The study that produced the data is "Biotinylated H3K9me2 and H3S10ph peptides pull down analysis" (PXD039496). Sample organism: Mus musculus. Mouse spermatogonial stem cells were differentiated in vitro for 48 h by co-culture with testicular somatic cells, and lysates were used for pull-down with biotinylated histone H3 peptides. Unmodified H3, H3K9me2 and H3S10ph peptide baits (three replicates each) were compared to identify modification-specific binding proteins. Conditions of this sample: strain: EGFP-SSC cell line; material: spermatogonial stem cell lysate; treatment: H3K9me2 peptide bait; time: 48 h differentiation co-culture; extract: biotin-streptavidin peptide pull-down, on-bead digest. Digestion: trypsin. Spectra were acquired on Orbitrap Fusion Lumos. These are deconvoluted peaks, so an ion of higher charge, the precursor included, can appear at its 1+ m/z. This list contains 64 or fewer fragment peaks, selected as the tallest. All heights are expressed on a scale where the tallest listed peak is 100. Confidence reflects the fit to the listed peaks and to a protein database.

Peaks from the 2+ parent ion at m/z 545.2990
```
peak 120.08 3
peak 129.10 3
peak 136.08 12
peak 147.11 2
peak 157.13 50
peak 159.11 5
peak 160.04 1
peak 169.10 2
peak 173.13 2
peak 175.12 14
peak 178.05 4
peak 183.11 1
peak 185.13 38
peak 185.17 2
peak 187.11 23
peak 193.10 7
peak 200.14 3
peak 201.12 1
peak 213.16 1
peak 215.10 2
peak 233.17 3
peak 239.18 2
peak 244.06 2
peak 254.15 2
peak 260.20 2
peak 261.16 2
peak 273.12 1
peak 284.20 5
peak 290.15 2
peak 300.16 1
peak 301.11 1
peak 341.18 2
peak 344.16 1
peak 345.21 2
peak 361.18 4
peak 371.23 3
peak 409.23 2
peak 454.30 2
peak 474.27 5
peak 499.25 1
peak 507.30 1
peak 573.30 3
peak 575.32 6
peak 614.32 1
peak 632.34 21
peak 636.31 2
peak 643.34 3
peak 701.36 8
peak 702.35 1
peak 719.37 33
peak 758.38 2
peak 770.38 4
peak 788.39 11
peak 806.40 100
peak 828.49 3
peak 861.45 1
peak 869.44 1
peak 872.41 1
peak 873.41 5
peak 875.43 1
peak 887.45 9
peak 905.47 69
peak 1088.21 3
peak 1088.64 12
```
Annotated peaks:
- 157.13: a2
- 159.11: int VS-CO
- 169.10: int VS-H2O
- 175.12: y1
- 185.13: b2
- 185.17: int IV-CO
- 187.11: int VS
- 213.16: int IV
- 273.12: y2-NH3
- 284.20: b3
- 290.15: y2
- 300.16: int LAD
- 344.16: y3-NH3
- 361.18: y3
- 371.23: b4
- 474.27: y4
- 575.32: y5
- 632.34: y6
- 701.36: y7-H2O
- 719.37: y7
- 788.39: y8-H2O
- 806.40: y8
- 887.45: y9-H2O
- 905.47: y9
Match: AIVSSGTLADR [99%]
Mods: none | Theoretical neutral mass: 1088.5826 Da | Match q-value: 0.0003 | Protein's organism: Mus musculus | Precursor neutral mass: 1088.583 Da | Residues whose order the peaks leave open: A1-I2